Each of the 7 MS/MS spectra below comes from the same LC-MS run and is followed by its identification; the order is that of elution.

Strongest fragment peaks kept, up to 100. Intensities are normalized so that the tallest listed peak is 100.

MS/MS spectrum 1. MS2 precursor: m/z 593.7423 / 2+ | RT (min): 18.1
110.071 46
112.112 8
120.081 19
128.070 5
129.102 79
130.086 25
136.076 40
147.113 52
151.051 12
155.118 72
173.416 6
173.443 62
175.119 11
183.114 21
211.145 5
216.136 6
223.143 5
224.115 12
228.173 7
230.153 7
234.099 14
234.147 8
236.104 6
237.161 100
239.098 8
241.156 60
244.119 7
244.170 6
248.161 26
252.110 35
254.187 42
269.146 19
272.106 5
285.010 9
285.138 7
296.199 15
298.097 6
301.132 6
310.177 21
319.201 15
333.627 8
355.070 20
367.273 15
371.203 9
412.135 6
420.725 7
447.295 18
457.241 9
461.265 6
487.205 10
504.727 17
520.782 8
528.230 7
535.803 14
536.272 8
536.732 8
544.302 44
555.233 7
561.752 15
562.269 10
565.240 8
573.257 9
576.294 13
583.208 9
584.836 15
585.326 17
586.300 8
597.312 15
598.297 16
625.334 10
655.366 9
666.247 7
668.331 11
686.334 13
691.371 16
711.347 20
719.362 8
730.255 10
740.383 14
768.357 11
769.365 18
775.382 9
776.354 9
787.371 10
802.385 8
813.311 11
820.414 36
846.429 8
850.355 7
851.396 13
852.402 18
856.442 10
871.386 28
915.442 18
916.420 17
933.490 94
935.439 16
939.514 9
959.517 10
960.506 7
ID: GGHC[Carbamidomethyl]GNM[Oxidation]FYK (99%)
Intensity explained: 24%
Protein: Serine/threonine protein kinase (HMPREF0397_2114, D5RFX9)
Location: 399-408
Fragment matches: 110.071 imm. H, 120.081 imm. F, 129.102 y1-H2O, 130.086 y1-NH3, 136.076 imm. Y, 147.113 y1, 224.115 a3, 234.099 b3-H2O, 252.110 b3, 310.177 y2, 412.135 b4, 457.241 y3, 565.240 y9++, 583.208 b6, 666.247 b7-CH4SO, 711.347 y6-CH4SO, 813.311 b8-CH4SO

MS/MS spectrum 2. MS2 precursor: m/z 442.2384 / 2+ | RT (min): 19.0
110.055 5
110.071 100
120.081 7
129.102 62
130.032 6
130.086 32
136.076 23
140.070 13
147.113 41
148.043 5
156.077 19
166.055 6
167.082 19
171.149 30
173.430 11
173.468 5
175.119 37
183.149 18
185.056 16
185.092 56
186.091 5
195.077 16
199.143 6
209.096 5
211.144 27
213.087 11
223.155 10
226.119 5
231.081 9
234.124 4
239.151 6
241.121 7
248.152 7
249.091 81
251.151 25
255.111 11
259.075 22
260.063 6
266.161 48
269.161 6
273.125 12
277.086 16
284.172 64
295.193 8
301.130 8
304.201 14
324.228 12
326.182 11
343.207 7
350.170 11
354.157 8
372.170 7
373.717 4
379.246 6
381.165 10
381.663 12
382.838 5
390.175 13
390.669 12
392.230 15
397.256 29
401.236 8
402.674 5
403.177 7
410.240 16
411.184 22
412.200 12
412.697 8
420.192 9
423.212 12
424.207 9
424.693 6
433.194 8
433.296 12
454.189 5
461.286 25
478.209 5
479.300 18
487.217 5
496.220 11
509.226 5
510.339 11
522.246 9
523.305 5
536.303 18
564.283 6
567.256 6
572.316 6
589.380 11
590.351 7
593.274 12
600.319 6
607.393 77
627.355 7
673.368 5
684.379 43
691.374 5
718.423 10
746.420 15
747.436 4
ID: M[Oxidation]EPLLHK (99%)
Intensity explained: 43%
Protein: Metallo-beta-lactamase domain protein (fprA, D5RFV7)
Location: 323-329
Fragment matches: 110.071 imm. H, 129.102 y1-H2O, 130.086 y1-NH3, 147.113 y1, 213.087 b2-CH4SO, 249.091 a2, 259.075 b2-H2O, 266.161 y2-H2O, 277.086 b2, 284.172 y2, 304.201 y5++, 324.228 int. PLL, 379.246 y3-H2O, 397.256 y3, 410.240 p-CH4SO++, 461.286 int. PLLH, 510.339 y4, 607.393 y5, 673.368 b6-CH4SO, 718.423 y6-H2O

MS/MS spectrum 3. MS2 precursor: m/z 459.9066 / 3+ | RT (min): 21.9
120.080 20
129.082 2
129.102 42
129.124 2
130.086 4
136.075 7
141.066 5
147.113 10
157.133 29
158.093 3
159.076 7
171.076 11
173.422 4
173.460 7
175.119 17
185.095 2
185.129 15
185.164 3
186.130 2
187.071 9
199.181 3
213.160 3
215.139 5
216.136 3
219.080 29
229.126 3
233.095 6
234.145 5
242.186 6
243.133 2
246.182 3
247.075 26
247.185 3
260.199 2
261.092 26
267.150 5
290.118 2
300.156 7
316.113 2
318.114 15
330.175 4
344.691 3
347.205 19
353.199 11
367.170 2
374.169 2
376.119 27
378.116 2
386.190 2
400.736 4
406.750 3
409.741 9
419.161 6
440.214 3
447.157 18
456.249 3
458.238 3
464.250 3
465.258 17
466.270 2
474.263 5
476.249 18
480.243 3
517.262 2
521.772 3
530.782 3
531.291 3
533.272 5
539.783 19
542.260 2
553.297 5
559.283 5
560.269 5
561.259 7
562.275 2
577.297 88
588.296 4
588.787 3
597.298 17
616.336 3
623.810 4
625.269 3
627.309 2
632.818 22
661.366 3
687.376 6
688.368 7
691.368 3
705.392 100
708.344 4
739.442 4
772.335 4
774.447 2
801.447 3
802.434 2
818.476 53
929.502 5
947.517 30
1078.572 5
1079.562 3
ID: IADMEIKTETAR (99%)
Intensity explained: 73%
Protein: Acyl-CoA dehydrogenase, C-terminal domain protein (acdA, D5REL3)
Location: 283-294
Fragment matches: 157.133 a2, 158.093 y1-NH3, 159.076 int. AD-CO, 175.119 y1, 185.129 b2, 187.071 int. AD, 215.139 int. EI-CO, 219.080 int. DM-CO, 233.095 int. ME-CO, 242.186 int. IK, 243.133 int. EI, 247.075 int. DM, 261.092 int. ME, 300.156 b3, 318.114 int. ADM, 330.175 y3-NH3, 347.205 y3, 353.199 y6++, 376.119 int. DME, 400.736 y7-H2O++, 409.741 y7++, 447.157 int. ADME, 458.238 y4-H2O, 465.258 y8-H2O++, 474.263 y8++, 476.249 y4, 530.782 y9-H2O++, 539.783 y9++, 559.283 y5-H2O, 560.269 y5-NH3, 577.297 y5, 588.296 y10-H2O++, 588.787 y10-NH3++, 597.298 y10++, 623.810 y11-H2O++, 632.818 y11++, 687.376 y6-H2O, 688.368 y6-NH3, 705.392 y6, 801.447 y7-NH3, 818.476 y7, 929.502 y8-H2O, 947.517 y8

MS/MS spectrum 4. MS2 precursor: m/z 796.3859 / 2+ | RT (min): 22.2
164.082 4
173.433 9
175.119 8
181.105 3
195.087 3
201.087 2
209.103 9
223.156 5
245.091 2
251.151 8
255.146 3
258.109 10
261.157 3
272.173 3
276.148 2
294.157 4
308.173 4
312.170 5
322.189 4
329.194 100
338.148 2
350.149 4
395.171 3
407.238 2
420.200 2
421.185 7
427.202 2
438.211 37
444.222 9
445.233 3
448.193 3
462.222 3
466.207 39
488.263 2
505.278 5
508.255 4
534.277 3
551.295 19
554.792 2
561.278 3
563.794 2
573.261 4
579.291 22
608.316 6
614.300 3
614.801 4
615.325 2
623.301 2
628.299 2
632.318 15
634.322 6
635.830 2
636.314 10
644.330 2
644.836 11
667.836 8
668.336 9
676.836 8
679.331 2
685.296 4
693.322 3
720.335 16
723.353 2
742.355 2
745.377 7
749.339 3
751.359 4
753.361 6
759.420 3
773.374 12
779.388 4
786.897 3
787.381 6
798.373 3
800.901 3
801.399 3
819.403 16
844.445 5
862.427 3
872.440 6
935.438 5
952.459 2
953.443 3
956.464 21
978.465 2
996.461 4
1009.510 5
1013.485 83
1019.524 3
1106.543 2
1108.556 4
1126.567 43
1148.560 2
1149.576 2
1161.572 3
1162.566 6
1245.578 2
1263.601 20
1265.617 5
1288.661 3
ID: AGEAHLGHVFEDGPR (99%)
Intensity explained: 74%
Protein: Multifunctional fusion protein (msrB, D5RDT2)
Location: 445-459
Fragment matches: 175.119 y1, 195.087 int. GH, 201.087 int. EA, 209.103 int. AH, 223.156 int. HL-CO, 251.151 int. HL, 255.146 y2-NH3, 258.109 b3, 272.173 y2, 294.157 int. GHV, 308.173 int. HLG, 312.170 y3-NH3, 322.189 int. AHL, 329.194 y3, 338.148 int. EAH, 395.171 int. GEAH, 438.211 a5, 444.222 y4, 445.233 int. HLGH, 448.193 b5-H2O, 466.207 b5, 551.295 a6, 561.278 b6-H2O, 563.794 y10++, 573.261 y5, 579.291 b6, 608.316 a7, 632.318 y11++, 636.314 b7, 667.836 y12++, 668.336 y12++ M+1, 720.335 y6, 723.353 y13-H2O++, 745.377 a8, 773.374 b8, 787.381 p-H2O++, 801.399 y7-H2O, 819.403 y7, 844.445 a9, 872.440 b9, 956.464 y8, 996.461 y9-NH3, 1013.485 y9, 1108.556 y10-H2O, 1126.567 y10, 1148.560 b11, 1245.578 b12-H2O

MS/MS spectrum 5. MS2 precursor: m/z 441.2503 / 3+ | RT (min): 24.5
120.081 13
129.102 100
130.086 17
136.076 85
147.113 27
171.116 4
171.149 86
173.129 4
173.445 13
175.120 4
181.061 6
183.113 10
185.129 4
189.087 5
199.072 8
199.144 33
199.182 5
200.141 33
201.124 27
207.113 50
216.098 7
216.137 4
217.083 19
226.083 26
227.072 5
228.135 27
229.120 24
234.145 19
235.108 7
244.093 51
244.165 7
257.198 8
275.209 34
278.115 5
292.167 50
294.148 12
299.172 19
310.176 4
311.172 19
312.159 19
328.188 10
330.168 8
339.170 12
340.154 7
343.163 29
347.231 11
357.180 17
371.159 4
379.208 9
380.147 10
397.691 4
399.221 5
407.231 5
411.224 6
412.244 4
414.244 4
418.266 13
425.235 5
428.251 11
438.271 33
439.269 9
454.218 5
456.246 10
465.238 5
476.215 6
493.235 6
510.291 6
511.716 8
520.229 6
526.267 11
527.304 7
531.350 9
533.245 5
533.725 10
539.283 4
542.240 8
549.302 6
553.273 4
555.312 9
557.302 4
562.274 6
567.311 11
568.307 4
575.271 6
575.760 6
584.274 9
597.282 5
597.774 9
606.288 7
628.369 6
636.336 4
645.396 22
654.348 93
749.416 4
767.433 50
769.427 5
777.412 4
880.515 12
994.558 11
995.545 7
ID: VVENIISEYKK (99%)
Intensity explained: 47%
Protein: cysteine-S-conjugate beta-lyase (hly, D5RAN2)
Location: 383-393
Fragment matches: 129.102 y1-H2O, 130.086 y1-NH3, 136.076 imm. Y, 147.113 y1, 171.149 a2, 199.144 b2, 257.198 y2-H2O, 275.209 y2, 310.176 b3-H2O, 328.188 b3, 330.168 int. ISE, 343.163 int. VEN, 357.180 int. ENI, 380.147 int. SEY, 428.251 int. NIIS, 438.271 y3, 456.246 int. VENI, 549.302 y4-H2O, 555.312 b5, 567.311 y4, 636.336 y5-H2O, 654.348 y5, 749.416 y6-H2O, 767.433 y6, 880.515 y7, 994.558 y8
Another precursor seems to contribute: AYNLALSK/2 at m/z 440.25, with 234.145 y2, 235.108 b2, 347.231 y3, 418.266 y4, 531.350 y5, 645.396 y6

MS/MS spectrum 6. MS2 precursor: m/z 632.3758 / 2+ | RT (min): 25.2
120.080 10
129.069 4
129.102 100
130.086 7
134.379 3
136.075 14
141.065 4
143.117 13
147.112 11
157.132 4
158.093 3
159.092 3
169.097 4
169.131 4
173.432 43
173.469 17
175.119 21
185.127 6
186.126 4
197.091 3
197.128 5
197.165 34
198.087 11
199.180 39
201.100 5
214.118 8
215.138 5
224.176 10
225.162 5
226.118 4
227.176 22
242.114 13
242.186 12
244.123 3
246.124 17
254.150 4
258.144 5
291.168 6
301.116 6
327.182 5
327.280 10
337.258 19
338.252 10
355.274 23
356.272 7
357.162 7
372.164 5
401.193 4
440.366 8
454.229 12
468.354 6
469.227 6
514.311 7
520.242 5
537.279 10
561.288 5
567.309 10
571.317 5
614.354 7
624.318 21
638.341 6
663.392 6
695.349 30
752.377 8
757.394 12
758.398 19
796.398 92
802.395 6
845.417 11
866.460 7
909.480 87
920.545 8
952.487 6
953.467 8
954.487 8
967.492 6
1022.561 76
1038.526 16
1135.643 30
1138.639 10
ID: KLIITASGGTFR (99%)
Intensity explained: 47%
Protein: 1-deoxy-D-xylulose 5-phosphate reductoisomerase (dxr, Q8R622)
Location: 168-179
Fragment matches: 120.080 imm. F, 158.093 y1-NH3, 175.119 y1, 197.128 int. IT-H2O, 199.180 int. LI-CO, 215.138 int. IT, 224.176 b2-H2O, 225.162 b2-NH3, 227.176 int. LI, 242.186 b2, 327.280 a3, 337.258 b3-H2O, 355.274 b3, 468.354 b4, 537.279 y5, 624.318 y6, 695.349 y7, 796.398 y8, 909.480 y9, 1022.561 y10, 1135.643 y11

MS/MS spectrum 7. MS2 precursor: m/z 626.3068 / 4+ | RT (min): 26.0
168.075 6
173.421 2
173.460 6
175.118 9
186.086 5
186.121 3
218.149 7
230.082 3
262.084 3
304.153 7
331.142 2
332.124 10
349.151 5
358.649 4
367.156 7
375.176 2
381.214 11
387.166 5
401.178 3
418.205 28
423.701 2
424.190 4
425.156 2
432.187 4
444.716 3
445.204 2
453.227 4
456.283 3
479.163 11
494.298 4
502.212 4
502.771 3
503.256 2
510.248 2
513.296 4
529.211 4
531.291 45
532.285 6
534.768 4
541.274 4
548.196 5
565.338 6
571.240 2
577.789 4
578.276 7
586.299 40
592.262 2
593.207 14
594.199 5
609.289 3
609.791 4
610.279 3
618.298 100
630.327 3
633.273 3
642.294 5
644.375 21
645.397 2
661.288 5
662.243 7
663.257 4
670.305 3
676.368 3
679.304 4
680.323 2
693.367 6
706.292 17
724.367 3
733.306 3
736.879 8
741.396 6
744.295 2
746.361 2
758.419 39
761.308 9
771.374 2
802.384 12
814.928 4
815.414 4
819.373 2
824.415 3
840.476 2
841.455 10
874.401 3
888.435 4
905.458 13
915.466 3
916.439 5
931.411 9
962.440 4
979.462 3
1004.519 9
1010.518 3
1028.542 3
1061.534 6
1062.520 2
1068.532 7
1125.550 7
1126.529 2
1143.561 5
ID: NSYHC[Carbamidomethyl]VIGVSGGKDSTFQAIYAK (99%)
Intensity explained: 15%
Protein: N-acetyl sugar amidotransferase (HMPREF0397_1941, D5RFF6)
Location: 58-80
Fragment matches: 218.149 y2, 381.214 y3, 494.298 y4, 502.212 b4, 565.338 y5, 662.243 b5, 670.305 b19+++, 676.368 y6-NH3, 680.323 b13++, 693.367 y13++, 736.879 y14++, 744.295 b6-NH3, 761.308 b6, 814.928 y16++, 840.476 y7, 874.401 b7, 931.411 b8, 1010.518 y9-H2O, 1028.542 y9, 1125.550 y10-H2O, 1126.529 y10-NH3, 1143.561 y10
Another precursor seems to contribute: QGYM[Oxidation]NLLNER/2 at m/z 627.30, with 186.086 b2, 349.151 b3, 418.205 y3, 531.291 y4, 644.375 y5, 758.419 y6, 905.458 y7

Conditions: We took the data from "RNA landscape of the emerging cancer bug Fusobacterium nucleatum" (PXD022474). Taxonomy: Fusobacterium nucleatum subsp. nucleatum ATCC 23726. The sample: strain: ATCC 23726. Digested with trypsin. Spectra were recorded on Orbitrap Fusion using HCD fragmentation.